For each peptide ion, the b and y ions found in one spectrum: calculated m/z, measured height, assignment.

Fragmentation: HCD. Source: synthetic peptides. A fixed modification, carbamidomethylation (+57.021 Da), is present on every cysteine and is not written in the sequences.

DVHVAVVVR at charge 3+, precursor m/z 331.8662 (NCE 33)
175.119	999	y1
274.187	379	y2
352.162	517	b3
373.256	382	y3
451.230	200	b4
472.324	55	y4
522.267	197	b5
543.361	70	y5
642.430	44	y6

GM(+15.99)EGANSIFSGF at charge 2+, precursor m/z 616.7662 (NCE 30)
166.086	999	y1
205.064	100	b2
223.108	593	y2
310.140	320	y3
334.107	53	b3
457.208	199	y4
462.165	64	b5
570.292	30	y5
576.208	46	b6
663.240	82	b7
776.324	92	b8

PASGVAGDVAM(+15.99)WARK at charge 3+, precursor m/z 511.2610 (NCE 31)
147.113	257	y1
169.097	457	b2
256.129	107	b3
280.669	41	y4(2+)
303.214	76	y2
313.151	83	b4
354.187	104	y5(2+)
374.251	66	y3
389.705	120	y6(2+)
412.219	131	b5
439.239	150	y7(2+)
496.753	57	y8(2+)
525.263	137	y9(2+)
560.330	170	y4
560.782	346	y10(2+)
610.316	155	y11(2+)
638.827	288	y12(2+)
655.305	336	b8
682.343	999	y13(2+)
693.335	79	b14(2+)
707.366	163	y5
717.862	585	y14(2+)
754.373	58	b9
778.403	257	y6
825.410	66	b10
877.471	58	y7
1049.520	141	y9
1120.557	120	y10

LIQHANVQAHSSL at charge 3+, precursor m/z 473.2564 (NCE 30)
110.071	999	H immonium
132.102	849	y1
219.134	582	y2
227.175	502	b2
306.166	176	y3
339.190	238	b6(2+)
355.234	166	b3
388.724	154	b7(2+)
443.225	694	y4
514.262	631	y5
532.268	763	y10(2+)
596.297	609	y11(2+)
642.321	283	y6
643.834	346	b12(2+)
652.839	926	y12(2+)
677.373	689	b6
741.389	180	y7
776.441	414	b7
855.432	256	y8
926.469	432	y9
1063.528	251	y10

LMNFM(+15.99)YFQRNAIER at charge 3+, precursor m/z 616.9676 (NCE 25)
175.119	8	y1
245.132	111	b2
379.717	13	y6(2+)
417.246	7	y3
443.746	20	y7(2+)
517.281	31	y8(2+)
598.812	67	y9(2+)
602.326	6	y5
672.330	97	y10(2+)
745.864	166	y11(2+)
802.886	999	y12(2+)
868.406	226	y13(2+)

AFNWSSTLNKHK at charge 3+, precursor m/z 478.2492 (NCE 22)
147.113	21	y1
219.113	160	b2
284.172	18	y2
333.156	28	b3
414.240	20	y7(2+)
457.756	82	y8(2+)
550.796	201	y9(2+)
607.817	999	y10(2+)
681.352	157	y11(2+)
827.473	14	y7
914.505	26	y8

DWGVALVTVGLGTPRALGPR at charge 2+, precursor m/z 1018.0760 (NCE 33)
175.119	41	y1
272.172	9	y2
302.114	32	b2
329.193	21	y3
359.135	106	b3
442.277	17	y4
458.203	62	b4
513.314	28	y5
529.241	89	b5
547.825	19	y11(2+)
597.359	6	y12(2+)
642.325	95	b6
647.883	27	y13(2+)
697.417	24	y14(2+)
741.393	45	b7
753.959	40	y15(2+)
766.468	34	y7
839.012	6	y17(2+)
842.441	23	b8
867.516	69	y8
867.523	69	y18(2+)
924.537	23	y9
960.562	999	y19(2+)
1037.621	16	y10
1094.643	60	y11
1193.711	25	y12
1294.759	48	y13
1393.827	26	y14
1577.949	8	y16

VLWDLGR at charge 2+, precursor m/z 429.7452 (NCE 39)
175.119	263	y1
213.160	58	b2
232.140	92	y2
345.224	999	y3
399.239	6	b3
460.251	361	y4
514.266	3	b4
646.331	506	y5
759.415	105	y6

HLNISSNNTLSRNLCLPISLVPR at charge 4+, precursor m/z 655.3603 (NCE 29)
175.119	52	y1
251.150	164	b2
272.172	114	y2
365.193	43	b3
371.240	89	y3
391.250	467	y7(2+)
440.717	60	b8(2+)
447.792	44	y8(2+)
478.277	66	b4
484.324	138	y4
491.241	182	b9(2+)
522.278	88	b14(3+)
565.309	58	b5
571.356	809	y5
652.341	38	b6
669.350	36	b12(2+)
684.440	215	y6
712.372	28	b19(3+)
726.371	172	b13(2+)
762.938	156	y13(2+)
766.384	96	b7
781.493	999	y7
782.913	205	b14(2+)
819.480	168	y14(2+)
862.928	507	b15(2+)
870.003	55	y15(2+)
880.427	59	b8
894.577	47	y8
919.471	456	b16(2+)
927.025	57	y16(2+)
981.475	51	b9

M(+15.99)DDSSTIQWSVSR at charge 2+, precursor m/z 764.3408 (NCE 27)
175.119	73	y1
262.151	277	y2
263.070	385	b2
361.219	169	y3
378.097	373	b3
448.251	645	y4
465.129	298	b4
552.161	48	b5
634.331	735	y5
762.389	999	y6
766.292	78	b7
875.473	447	y7
894.351	57	b8
976.521	494	y8
1063.553	457	y9
1080.430	46	b9
1150.585	424	y10
1167.462	11	b10
1265.612	284	y11
1380.639	132	y12

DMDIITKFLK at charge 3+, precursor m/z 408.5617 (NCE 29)
147.113	447	y1
247.075	323	b2
260.197	76	y2
362.102	119	b3
375.250	383	y6(2+)
407.265	430	y3
489.305	372	y8(2+)
535.360	311	y4
636.408	924	y5
749.492	999	y6

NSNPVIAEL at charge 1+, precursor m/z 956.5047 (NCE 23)
202.082	123	b2
316.125	117	b3
413.178	102	b4
445.266	44	y4
512.246	701	b5
625.330	999	b6
641.387	871	y6
696.367	694	b7
755.430	113	y7
825.410	766	b8

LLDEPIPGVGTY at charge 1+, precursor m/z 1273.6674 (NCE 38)
182.081	159	y1
227.175	191	b2
283.129	156	y2
340.150	147	y3
342.202	370	b3
471.245	105	b4
496.240	37	y5
568.298	102	b5
593.293	999	y6
681.382	11	b6
706.377	15	y7
803.430	4	y8

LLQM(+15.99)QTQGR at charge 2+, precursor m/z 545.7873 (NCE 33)
175.119	72	y1
227.175	476	b2
232.140	439	y2
295.156	26	y5(2+)
355.234	228	b3
360.199	331	y3
368.674	70	y6(2+)
432.703	655	y7(2+)
461.247	559	y4
489.245	415	y8(2+)
502.269	84	b4
589.305	637	y5
630.328	24	b5
731.376	19	b6
736.341	953	y6
859.434	9	b7
864.399	999	y7
977.483	107	y8